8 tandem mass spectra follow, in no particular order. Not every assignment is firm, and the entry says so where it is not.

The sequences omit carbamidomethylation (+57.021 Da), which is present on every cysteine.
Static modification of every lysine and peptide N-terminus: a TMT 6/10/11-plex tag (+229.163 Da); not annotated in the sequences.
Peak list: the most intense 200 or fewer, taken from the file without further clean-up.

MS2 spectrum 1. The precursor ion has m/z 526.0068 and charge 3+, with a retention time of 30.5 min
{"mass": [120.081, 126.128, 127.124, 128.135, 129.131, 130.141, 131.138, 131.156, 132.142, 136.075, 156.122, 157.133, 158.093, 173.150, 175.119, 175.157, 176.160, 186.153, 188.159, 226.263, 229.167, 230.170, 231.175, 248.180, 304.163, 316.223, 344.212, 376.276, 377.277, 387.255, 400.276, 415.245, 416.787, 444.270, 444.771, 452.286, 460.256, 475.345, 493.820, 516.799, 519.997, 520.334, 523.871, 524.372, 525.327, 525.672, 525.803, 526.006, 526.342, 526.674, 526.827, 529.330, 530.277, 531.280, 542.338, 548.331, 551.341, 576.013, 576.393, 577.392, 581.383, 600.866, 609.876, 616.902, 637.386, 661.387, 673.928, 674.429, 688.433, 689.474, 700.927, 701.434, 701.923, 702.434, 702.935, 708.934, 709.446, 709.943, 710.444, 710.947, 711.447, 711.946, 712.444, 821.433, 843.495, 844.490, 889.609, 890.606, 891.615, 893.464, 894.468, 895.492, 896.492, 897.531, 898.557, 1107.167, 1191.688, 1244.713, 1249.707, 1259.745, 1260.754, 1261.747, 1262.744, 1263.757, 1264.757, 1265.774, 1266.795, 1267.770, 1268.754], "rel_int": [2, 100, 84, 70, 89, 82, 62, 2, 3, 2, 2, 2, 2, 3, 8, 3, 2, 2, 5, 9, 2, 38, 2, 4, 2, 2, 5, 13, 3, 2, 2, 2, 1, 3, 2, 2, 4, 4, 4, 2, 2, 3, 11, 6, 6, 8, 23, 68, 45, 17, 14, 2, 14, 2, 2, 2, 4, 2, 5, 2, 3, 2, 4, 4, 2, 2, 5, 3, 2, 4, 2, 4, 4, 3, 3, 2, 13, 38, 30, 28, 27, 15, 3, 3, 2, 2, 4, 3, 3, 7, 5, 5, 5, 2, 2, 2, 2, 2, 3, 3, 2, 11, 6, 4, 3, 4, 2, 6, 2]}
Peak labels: {"376.28": "y1", "475.35": "y2", "576.39": "y3", "689.47": "y4", "523.87": "y5(2+)", "581.38": "y6(2+)", "616.90": "y7(2+)", "344.21": "b1", "415.25": "b2", "530.28": "b3", "444.27": "b4(2+)", "551.34": "b6(2+)", "600.87": "b7(2+)", "542.34": "b6-H2O(2+)", "316.22": "a1", "387.26": "a2", "520.00": "precursor-H2O(3+)", "520.33": "precursor-NH3(3+)", "526.01": "precursor(3+)", "230.17": "tag ion", "126.13": "tag reporter", "127.12": "tag reporter", "128.14": "tag reporter", "129.13": "tag reporter", "130.14": "tag reporter", "131.14": "tag reporter", "132.14": "tag reporter M+1", "231.18": "tag ion M+1", "377.28": "y1 M+1", "444.77": "b4(2+) M+1", "524.37": "y5(2+) M+1", "526.34": "precursor(3+) M+1", "526.67": "precursor(3+) M+2", "531.28": "b3 M+1", "577.39": "y3 M+1"}
Peptide: NADKLTVK - 99%
Calculated mass: 1574.9964 Da
Bonds covered: 7 of 7

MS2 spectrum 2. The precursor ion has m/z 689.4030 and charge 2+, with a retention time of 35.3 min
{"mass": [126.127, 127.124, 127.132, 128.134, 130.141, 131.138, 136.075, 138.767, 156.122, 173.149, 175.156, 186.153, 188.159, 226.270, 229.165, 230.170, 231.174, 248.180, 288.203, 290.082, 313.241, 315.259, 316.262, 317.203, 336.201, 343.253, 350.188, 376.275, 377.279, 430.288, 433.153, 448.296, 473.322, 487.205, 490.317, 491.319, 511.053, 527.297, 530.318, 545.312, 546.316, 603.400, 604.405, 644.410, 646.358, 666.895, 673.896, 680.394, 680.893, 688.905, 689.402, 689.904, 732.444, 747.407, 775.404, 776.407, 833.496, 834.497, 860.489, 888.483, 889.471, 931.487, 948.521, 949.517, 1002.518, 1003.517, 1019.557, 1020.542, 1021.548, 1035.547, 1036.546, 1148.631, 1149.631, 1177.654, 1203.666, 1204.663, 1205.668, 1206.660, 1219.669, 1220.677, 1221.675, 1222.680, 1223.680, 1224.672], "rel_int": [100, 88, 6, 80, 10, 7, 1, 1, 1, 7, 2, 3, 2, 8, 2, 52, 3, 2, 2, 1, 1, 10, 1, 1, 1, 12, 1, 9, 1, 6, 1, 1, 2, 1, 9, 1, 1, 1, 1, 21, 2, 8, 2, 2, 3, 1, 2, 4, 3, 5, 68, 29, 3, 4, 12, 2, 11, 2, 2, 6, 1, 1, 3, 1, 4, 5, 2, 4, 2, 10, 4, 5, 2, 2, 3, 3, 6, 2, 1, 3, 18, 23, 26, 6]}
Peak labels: {"376.28": "y1", "490.32": "y2", "603.40": "y3", "948.52": "y6", "1035.55": "y7", "343.25": "b1", "430.29": "b2", "775.40": "b5", "888.48": "b6", "1002.52": "b7", "931.49": "y6-NH3", "315.26": "a1", "747.41": "a5", "860.49": "a6", "680.39": "precursor-H2O(2+)", "689.40": "precursor(2+)", "433.15": "int(STED)", "230.17": "tag ion", "126.13": "tag reporter", "127.12": "tag reporter", "127.13": "tag reporter", "128.13": "tag reporter", "130.14": "tag reporter", "131.14": "tag reporter", "231.17": "tag ion M+1", "316.26": "a1 M+1", "377.28": "y1 M+1", "491.32": "y2 M+1", "604.41": "y3 M+1", "680.89": "precursor-H2O(2+) M+1", "689.90": "precursor(2+) M+1", "776.41": "b5 M+1", "949.52": "y6 M+1", "1003.52": "b7 M+1", "1036.55": "y7 M+1"}
Peptide: ISTEDINK - 75%; else ISTDEINK - 20%
The peaks leave doubt about the order of one residue pair.

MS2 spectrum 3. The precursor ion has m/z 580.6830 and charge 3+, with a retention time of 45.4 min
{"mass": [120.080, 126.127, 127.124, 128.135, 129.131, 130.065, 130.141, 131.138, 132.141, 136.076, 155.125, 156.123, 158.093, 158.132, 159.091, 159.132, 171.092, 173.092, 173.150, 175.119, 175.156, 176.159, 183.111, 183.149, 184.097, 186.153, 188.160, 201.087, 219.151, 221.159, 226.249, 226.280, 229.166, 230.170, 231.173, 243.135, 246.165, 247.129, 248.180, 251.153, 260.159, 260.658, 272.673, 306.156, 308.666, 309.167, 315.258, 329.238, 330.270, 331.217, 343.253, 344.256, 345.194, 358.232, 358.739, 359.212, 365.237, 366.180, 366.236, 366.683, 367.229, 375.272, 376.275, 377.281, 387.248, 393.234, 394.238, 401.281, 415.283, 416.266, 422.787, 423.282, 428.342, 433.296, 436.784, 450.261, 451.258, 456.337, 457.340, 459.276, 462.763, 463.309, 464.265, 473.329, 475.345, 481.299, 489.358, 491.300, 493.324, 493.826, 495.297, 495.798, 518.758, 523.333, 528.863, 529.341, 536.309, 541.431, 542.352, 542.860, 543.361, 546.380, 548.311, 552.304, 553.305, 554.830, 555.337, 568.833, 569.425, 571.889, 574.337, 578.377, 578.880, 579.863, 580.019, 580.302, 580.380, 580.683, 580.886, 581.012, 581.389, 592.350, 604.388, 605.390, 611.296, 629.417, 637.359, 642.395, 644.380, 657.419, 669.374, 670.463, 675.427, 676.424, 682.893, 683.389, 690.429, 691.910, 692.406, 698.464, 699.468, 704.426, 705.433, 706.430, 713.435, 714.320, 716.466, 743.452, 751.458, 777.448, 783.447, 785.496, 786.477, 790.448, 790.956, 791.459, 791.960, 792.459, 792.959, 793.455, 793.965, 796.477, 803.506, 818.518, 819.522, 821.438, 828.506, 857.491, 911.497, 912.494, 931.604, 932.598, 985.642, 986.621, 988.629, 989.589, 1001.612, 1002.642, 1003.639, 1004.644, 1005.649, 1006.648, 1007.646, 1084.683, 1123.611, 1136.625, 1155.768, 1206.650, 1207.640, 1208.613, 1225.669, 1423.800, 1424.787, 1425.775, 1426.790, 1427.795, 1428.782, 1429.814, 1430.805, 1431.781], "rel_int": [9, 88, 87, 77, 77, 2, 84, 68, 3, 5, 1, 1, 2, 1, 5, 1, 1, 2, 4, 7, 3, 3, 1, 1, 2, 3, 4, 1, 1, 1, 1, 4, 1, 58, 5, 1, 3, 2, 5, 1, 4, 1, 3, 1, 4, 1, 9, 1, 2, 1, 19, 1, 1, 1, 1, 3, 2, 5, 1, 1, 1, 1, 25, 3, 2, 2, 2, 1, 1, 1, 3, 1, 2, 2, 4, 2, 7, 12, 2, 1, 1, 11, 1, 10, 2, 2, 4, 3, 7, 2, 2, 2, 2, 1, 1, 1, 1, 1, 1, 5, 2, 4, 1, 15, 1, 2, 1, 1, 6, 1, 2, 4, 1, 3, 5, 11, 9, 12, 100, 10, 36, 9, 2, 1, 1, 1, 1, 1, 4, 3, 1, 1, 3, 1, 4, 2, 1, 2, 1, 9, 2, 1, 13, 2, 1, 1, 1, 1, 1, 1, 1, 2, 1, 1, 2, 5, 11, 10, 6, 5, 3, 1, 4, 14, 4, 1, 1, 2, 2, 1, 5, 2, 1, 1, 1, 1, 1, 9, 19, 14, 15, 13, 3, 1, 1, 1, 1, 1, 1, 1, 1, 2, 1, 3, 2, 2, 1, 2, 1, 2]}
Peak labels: {"376.28": "y1", "491.30": "y2", "604.39": "y3", "751.46": "y4", "911.50": "y5", "359.21": "b1", "716.47": "b2", "358.74": "b2(2+)", "415.28": "b3(2+)", "989.59": "b4", "495.30": "b4(2+)", "568.83": "b5(2+)", "682.89": "b7(2+)", "367.23": "y4-H2O(2+)", "698.46": "b2-H2O", "331.22": "a1", "580.68": "precursor(3+)", "120.08": "immonium F", "230.17": "tag ion", "126.13": "tag reporter", "127.12": "tag reporter", "128.14": "tag reporter", "129.13": "tag reporter", "130.14": "tag reporter", "131.14": "tag reporter", "132.14": "tag reporter M+1", "231.17": "tag ion M+1", "377.28": "y1 M+1", "495.80": "b4(2+) M+1", "581.01": "precursor(3+) M+1", "605.39": "y3 M+1", "683.39": "b7(2+) M+1", "699.47": "b2-H2O M+1", "912.49": "y5 M+1"}
Peptide: EKLCFLDK - 90%
Calculated mass: 1739.0260 Da
Bonds covered: 7 of 7

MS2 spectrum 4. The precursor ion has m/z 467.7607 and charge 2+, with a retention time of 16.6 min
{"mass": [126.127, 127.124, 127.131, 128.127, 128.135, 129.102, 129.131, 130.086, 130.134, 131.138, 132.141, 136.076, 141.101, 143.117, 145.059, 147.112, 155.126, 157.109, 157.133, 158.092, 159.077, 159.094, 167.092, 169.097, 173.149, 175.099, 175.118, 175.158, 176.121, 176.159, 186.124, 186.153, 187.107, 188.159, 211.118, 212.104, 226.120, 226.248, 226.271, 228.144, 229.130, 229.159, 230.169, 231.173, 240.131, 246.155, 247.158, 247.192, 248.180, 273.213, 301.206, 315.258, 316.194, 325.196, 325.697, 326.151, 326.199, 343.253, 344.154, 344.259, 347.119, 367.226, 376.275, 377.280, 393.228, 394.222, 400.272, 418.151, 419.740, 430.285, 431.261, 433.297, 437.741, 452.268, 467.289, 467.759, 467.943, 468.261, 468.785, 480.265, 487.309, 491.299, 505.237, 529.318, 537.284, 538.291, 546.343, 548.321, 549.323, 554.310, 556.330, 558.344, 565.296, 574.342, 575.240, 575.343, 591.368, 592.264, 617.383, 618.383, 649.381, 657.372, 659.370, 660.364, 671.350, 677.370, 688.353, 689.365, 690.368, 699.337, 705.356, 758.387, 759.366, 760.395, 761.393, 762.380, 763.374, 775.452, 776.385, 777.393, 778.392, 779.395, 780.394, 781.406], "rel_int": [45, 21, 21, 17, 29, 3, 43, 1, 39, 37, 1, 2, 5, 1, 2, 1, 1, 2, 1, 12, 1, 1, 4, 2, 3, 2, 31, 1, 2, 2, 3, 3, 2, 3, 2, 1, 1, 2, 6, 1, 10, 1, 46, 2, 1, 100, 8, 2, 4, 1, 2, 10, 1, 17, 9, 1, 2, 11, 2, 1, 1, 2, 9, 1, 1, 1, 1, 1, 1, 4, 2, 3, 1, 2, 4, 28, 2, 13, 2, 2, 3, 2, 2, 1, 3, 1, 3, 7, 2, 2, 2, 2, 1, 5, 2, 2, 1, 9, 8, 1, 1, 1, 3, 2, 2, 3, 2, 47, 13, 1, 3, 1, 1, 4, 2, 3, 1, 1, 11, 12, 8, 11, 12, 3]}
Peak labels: {"175.12": "y1", "246.16": "y2", "505.24": "y5", "592.26": "y6", "343.25": "b1", "430.29": "b2", "487.31": "b3", "574.34": "b4", "689.37": "b5", "760.40": "b6", "157.11": "y1-H2O", "158.09": "y1-NH3", "228.14": "y2-H2O", "229.13": "y2-NH3", "344.15": "y3-NH3", "575.24": "y6-NH3", "556.33": "b4-H2O", "671.35": "b5-H2O", "315.26": "a1", "546.34": "a4", "467.76": "precursor(2+)", "145.06": "int(SG)", "347.12": "int(SGSD)", "230.17": "tag ion", "126.13": "tag reporter", "127.12": "tag reporter", "127.13": "tag reporter", "128.13": "tag reporter", "128.14": "tag reporter", "129.13": "tag reporter", "130.13": "tag reporter", "131.14": "tag reporter", "132.14": "tag reporter M+1", "159.09": "y1-NH3 M+1", "176.12": "y1 M+1", "231.17": "tag ion M+1", "247.16": "y2 M+1", "344.26": "b1 M+1", "468.26": "precursor(2+) M+1", "575.34": "b4 M+1", "690.37": "b5 M+1", "761.39": "b6 M+1"}
Peptide: ISGSDAR - 98%
Calculated mass: 933.5082 Da
Bonds covered: 6 of 6

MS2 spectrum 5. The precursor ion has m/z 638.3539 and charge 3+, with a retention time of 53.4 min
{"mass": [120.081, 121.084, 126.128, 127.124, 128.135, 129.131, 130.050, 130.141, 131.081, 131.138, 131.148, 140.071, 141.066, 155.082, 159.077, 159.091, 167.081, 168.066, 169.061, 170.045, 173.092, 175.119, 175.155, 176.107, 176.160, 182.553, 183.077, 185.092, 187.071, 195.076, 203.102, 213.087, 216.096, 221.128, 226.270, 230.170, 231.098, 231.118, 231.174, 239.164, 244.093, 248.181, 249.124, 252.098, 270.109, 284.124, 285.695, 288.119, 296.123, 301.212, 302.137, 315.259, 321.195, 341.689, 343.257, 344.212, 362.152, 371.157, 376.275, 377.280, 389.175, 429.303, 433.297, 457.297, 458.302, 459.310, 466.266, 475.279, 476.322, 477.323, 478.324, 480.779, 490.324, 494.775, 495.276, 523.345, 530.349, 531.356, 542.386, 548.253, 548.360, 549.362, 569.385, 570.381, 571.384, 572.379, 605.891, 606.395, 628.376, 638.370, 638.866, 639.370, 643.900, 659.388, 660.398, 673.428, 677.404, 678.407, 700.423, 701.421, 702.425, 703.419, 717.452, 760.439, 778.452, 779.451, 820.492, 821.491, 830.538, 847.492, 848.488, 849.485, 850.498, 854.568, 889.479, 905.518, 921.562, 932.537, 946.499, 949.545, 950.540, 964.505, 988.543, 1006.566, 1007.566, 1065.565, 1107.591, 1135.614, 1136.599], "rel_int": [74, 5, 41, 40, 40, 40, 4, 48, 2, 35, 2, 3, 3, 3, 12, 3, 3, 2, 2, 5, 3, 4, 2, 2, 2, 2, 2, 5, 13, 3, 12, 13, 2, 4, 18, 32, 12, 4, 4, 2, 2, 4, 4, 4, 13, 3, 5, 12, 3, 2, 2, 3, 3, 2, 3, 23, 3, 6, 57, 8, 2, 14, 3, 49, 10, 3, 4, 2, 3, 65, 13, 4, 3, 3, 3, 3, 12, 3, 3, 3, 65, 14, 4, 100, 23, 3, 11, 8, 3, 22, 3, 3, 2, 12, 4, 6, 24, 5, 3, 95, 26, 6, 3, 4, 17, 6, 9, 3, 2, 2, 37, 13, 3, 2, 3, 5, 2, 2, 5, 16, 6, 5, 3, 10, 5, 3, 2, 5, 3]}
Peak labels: {"376.28": "y1", "477.32": "y2", "239.16": "y2(2+)", "548.36": "y3", "677.40": "y4", "778.45": "y5", "964.51": "y7", "1065.57": "y8", "344.21": "b1", "457.30": "b2", "570.38": "b3", "701.42": "b4", "848.49": "b5", "949.55": "b6", "1006.57": "b7", "1135.61": "b8", "459.31": "y2-H2O", "530.35": "y3-H2O", "659.39": "y4-H2O", "760.44": "y5-H2O", "889.48": "y6-H2O", "946.50": "y7-H2O", "988.54": "b7-H2O", "429.30": "a2", "542.39": "a3", "673.43": "a4", "820.49": "a5", "131.08": "int(TG-CO)", "141.07": "int(TG-H2O)", "155.08": "int(AT-H2O)", "159.08": "int(TG)", "169.06": "int(GE-H2O)", "173.09": "int(AT)", "187.07": "int(GE)", "203.10": "int(ET-CO)", "213.09": "int(ET-H2O)", "221.13": "int(FT-CO)", "231.10": "int(ET)", "249.12": "int(FT)", "270.11": "int(TGE-H2O)", "284.12": "int(TEA-H2O)", "288.12": "int(TGE)", "302.14": "int(TEA)", "120.08": "immonium F", "230.17": "tag ion", "126.13": "tag reporter", "127.12": "tag reporter", "128.14": "tag reporter", "129.13": "tag reporter", "130.14": "tag reporter", "131.14": "tag reporter", "131.15": "tag reporter", "121.08": "immonium F M+1", "231.17": "tag ion M+1", "377.28": "y1 M+1", "458.30": "b2 M+1", "478.32": "y2 M+1", "531.36": "y3-H2O M+1", "549.36": "y3 M+1", "571.38": "b3 M+1", "678.41": "y4 M+1", "702.43": "b4 M+1", "779.45": "y5 M+1", "821.49": "a5 M+1", "849.49": "b5 M+1", "950.54": "b6 M+1", "1007.57": "b7 M+1"}
Peptide: NILMFTGETEATK - 99%
Calculated mass: 1912.0381 Da
Bonds covered: 12 of 12

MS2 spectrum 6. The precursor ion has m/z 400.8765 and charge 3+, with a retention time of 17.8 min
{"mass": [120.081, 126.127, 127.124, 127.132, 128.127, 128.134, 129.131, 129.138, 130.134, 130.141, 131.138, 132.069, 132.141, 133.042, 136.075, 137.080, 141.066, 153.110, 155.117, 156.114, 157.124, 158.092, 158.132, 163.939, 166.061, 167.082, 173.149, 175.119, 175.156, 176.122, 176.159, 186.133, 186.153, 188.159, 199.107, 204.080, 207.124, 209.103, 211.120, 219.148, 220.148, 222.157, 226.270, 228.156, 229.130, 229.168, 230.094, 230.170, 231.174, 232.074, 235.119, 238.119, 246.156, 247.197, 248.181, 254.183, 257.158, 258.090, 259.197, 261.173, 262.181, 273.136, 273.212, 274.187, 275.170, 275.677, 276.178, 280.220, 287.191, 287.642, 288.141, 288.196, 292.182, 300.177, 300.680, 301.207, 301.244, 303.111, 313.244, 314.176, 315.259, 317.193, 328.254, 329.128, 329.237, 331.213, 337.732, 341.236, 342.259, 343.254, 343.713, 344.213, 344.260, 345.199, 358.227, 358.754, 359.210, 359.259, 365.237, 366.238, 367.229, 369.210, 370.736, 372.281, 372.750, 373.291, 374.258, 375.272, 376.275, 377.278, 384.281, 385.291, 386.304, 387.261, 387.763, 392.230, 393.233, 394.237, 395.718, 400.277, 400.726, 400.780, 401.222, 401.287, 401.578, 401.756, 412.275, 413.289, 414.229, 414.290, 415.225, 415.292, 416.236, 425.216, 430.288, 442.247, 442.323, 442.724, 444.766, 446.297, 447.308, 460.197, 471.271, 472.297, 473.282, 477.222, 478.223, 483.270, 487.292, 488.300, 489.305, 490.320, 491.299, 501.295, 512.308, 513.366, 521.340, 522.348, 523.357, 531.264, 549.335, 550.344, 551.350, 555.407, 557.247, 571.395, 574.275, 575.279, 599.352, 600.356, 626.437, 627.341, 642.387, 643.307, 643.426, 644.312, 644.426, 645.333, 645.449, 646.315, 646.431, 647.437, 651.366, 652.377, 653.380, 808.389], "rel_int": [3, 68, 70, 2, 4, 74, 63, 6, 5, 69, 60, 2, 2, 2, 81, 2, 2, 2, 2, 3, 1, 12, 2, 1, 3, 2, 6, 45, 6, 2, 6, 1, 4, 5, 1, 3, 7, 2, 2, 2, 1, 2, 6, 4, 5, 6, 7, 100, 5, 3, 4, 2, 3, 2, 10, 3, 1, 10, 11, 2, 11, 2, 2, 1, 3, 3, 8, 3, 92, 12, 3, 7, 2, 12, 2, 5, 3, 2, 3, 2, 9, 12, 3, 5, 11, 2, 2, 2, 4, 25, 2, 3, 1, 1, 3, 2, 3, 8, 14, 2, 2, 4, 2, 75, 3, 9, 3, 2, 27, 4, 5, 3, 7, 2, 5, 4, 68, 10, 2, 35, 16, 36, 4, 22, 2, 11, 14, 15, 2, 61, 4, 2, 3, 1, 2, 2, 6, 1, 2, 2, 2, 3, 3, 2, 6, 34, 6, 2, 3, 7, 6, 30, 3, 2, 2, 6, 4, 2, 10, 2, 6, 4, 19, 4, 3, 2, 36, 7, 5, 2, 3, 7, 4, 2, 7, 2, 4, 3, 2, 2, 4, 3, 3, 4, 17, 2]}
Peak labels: {"175.12": "y1", "246.16": "y2", "317.19": "y3", "477.22": "y4", "574.28": "y5", "287.64": "y5(2+)", "808.39": "y7", "393.23": "b1", "627.34": "b3", "314.18": "b3(2+)", "158.09": "y1-NH3", "229.13": "y2-NH3", "460.20": "y4-NH3", "557.25": "y5-NH3", "365.24": "a1", "599.35": "a3", "303.11": "int(CAA)", "329.13": "int(PCA)", "133.04": "immonium C(cam)", "136.08": "immonium Y", "230.17": "tag ion", "126.13": "tag reporter", "127.12": "tag reporter", "127.13": "tag reporter", "128.13": "tag reporter", "128.13": "tag reporter", "129.13": "tag reporter", "129.14": "tag reporter", "130.13": "tag reporter", "130.14": "tag reporter", "131.14": "tag reporter", "132.14": "tag reporter M+1", "137.08": "immonium Y M+1", "176.12": "y1 M+1", "231.17": "tag ion M+1", "288.14": "y5(2+) M+1", "366.24": "a1 M+1", "394.24": "b1 M+1", "478.22": "y4 M+1", "575.28": "y5 M+1", "600.36": "a3 M+1"}
Peptide: YPHPCAAR - 99%
Calculated mass: 1199.6073 Da
Bonds covered: 6 of 7

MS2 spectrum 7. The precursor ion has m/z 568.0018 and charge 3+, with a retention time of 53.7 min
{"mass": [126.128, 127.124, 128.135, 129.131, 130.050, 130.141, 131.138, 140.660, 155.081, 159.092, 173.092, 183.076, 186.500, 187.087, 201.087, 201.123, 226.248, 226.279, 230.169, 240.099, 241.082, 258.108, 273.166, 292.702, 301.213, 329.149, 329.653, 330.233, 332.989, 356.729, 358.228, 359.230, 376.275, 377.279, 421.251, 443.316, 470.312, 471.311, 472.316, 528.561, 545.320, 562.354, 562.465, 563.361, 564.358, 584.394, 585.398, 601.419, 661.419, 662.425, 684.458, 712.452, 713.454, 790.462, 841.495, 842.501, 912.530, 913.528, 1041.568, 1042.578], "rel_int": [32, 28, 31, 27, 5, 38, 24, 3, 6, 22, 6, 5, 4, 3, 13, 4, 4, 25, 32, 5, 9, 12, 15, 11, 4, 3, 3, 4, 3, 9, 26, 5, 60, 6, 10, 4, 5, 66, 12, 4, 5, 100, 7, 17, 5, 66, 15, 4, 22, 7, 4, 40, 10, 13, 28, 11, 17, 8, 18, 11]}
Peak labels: {"376.28": "y1", "562.35": "y2", "661.42": "y3", "790.46": "y4", "358.23": "b1", "471.31": "b2", "584.39": "b3", "712.45": "b4", "841.50": "b5", "912.53": "b6", "1041.57": "b7", "273.17": "y2-NH3(2+)", "330.23": "a1", "443.32": "a2", "684.46": "a4", "173.09": "int(EA-CO)", "183.08": "int(EA-H2O)", "201.09": "int(EA)", "240.10": "int(QE-H2O)", "258.11": "int(QE)", "159.09": "immonium W", "230.17": "tag ion", "126.13": "tag reporter", "127.12": "tag reporter", "128.14": "tag reporter", "129.13": "tag reporter", "130.14": "tag reporter", "131.14": "tag reporter", "359.23": "b1 M+1", "377.28": "y1 M+1", "472.32": "b2 M+1", "563.36": "y2 M+1", "585.40": "b3 M+1", "662.43": "y3 M+1", "713.45": "b4 M+1", "842.50": "b5 M+1", "913.53": "b6 M+1", "1042.58": "b7 M+1"}
Peptide: QLLQEAEVWK - 99%
Calculated mass: 1700.9867 Da
Bonds covered: 9 of 9

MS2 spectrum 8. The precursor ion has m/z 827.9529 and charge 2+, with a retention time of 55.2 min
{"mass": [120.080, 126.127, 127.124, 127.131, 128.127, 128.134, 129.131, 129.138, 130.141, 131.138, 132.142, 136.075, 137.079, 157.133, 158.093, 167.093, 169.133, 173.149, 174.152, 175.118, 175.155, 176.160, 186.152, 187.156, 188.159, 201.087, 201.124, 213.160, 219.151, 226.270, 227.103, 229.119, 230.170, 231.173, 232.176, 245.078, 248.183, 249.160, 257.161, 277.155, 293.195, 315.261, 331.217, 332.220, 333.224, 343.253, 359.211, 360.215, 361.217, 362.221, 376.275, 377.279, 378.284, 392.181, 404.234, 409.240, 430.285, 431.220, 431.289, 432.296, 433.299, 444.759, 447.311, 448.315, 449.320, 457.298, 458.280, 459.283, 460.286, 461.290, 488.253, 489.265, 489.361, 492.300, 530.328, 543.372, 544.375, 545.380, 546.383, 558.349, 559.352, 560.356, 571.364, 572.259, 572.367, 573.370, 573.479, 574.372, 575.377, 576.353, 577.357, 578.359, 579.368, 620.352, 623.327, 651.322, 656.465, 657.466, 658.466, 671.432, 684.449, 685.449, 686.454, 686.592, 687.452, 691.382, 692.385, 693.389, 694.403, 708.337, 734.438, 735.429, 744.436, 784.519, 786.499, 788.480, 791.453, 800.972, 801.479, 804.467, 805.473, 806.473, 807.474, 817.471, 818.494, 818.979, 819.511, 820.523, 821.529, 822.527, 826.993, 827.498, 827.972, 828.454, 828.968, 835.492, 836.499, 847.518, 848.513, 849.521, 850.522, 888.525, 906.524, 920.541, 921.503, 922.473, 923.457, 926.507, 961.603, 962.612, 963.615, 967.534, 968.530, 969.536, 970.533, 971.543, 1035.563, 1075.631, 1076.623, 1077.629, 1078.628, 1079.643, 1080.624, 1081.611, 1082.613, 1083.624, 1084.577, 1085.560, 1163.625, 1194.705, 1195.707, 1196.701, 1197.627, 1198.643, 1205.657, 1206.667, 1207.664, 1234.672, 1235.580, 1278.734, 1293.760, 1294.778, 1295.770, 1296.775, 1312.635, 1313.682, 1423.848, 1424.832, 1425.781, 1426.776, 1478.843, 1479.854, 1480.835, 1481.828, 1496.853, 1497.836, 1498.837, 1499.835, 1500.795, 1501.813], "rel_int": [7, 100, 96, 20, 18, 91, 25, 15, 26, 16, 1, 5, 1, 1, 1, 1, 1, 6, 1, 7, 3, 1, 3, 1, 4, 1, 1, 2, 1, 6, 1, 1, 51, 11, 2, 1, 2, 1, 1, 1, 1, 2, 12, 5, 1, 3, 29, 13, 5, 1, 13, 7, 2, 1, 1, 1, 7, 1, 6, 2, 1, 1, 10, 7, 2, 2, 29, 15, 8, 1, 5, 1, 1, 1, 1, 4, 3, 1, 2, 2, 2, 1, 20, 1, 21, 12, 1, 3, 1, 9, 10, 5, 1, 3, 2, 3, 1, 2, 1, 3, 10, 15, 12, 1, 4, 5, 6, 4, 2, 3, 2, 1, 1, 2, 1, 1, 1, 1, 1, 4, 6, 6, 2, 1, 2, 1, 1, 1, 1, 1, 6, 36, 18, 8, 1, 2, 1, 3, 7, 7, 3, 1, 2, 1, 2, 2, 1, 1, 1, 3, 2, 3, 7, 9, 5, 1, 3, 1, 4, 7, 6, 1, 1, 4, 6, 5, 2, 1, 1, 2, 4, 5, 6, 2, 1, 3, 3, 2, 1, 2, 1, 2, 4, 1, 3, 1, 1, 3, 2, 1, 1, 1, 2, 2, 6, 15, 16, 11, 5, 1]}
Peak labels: {"175.12": "y1", "492.30": "y4", "620.35": "y5", "1197.63": "y10", "1312.64": "y11", "343.25": "b1", "458.28": "b2", "571.36": "b3", "734.44": "b4", "835.49": "b5", "906.52": "b6", "1035.56": "b7", "1163.63": "b8", "1234.67": "b9", "158.09": "y1-NH3", "257.16": "y2-NH3", "404.23": "y3-NH3", "817.47": "b5-H2O", "315.26": "a1", "430.29": "a2", "543.37": "a3", "1206.67": "a9", "392.18": "int(DLY)", "120.08": "immonium F", "136.08": "immonium Y", "230.17": "tag ion", "126.13": "tag reporter", "127.12": "tag reporter", "127.13": "tag reporter", "128.13": "tag reporter", "128.13": "tag reporter", "129.13": "tag reporter", "129.14": "tag reporter", "130.14": "tag reporter", "131.14": "tag reporter", "132.14": "tag reporter M+1", "137.08": "immonium Y M+1", "231.17": "tag ion M+1", "232.18": "tag ion M+2", "459.28": "b2 M+1", "460.29": "b2 M+2", "461.29": "b2 M+3", "836.50": "b5 M+1", "1207.66": "a9 M+1"}
Peptide: LDLYTAEQAFVR - 99%
Calculated mass: 1653.8929 Da
Bonds covered: 10 of 11

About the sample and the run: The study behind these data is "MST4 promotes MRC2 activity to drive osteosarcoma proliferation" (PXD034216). The sample was obtained from Homo sapiens. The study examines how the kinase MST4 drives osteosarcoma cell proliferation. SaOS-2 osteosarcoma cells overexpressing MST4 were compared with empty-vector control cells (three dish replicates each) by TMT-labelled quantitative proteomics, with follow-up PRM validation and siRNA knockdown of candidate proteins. Recorded for this sample: strain: SaOS-2; material: osteosarcoma cells; tmt mix: MST4 overexpression and empty vector control, three replicates each. The peptides come from proteins digested with trypsin. Spectra were acquired by HCD fragmentation; the instrument was Orbitrap Fusion.